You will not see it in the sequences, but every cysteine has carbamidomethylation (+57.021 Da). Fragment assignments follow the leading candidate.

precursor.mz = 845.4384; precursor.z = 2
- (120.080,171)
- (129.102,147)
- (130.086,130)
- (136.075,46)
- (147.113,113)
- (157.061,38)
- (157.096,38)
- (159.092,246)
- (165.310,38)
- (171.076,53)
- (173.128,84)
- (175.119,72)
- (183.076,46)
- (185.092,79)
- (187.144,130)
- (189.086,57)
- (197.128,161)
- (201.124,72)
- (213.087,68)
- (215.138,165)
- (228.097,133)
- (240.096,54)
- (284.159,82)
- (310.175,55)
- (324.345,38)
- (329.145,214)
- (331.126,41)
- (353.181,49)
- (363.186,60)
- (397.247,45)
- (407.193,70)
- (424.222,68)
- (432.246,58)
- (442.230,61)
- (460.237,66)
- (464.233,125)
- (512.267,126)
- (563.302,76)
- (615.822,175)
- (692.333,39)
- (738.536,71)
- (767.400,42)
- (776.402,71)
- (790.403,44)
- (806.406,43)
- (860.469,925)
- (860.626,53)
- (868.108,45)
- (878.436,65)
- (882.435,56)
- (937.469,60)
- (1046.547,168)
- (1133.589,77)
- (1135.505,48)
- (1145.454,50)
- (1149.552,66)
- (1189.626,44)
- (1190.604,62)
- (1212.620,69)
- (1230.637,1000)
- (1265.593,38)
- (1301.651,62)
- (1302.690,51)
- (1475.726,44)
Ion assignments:
147.113: y(1)
464.233: y(4)
563.302: y(5)
860.469: y(8)
1046.547: y(9)
1133.589: y(10)
1230.637: y(11)
615.822: y(11) 2+
1301.651: y(12)
1475.726: y(14)
215.138: b(2)
460.237: b(5)
129.102: y(1)-H2O
130.086: y(1)-NH3
1212.620: y(11)-H2O
197.128: b(2)-H2O
284.159: b(3)-H2O
442.230: b(5)-H2O
187.144: a(2)
432.246: a(5)
157.096: PS-CO internal
171.076: TS-H2O internal
173.128: SL-CO internal
185.092: PS internal
189.086: TS internal
201.124: SL internal
512.267: PSLVD internal
159.092: W immonium
Leading candidate: LTSSAPSWPSLVDTTK 99%
Mods: none; Elemental formula: C75H120N18O26; Calculated mass: 1688.8621 Da; Precursor mass error: +0.1 ppm; Cleavages seen: 9 of 15; Stretches of unproven order: L1-T2, P9-L11, D13-T15

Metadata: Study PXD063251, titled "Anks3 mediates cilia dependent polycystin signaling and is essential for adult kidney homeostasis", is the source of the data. Sampled organism(s): Mus musculus. The study asks how Anks3 mediates cilia-dependent polycystin signaling in the kidney. Anks3 was immunoprecipitated from primary kidney cell cultures of an inducible Pkd1 conditional mouse line, with (Pkd1 knockout) or without (wild type) in vitro doxycycline induction, three mice each. The Anks3 interactors and phosphorylation changes were compared by label-free proteomics. Recorded for this sample: strain: Pkd1 flox/flox; Pax8rtTA; TetOCre; material: primary kidney cell culture; extract: anti-Anks3 immunoprecipitate, 75 kDa gel band. Protein digestion was performed with trypsin. Data acquired on Q Exactive Plus.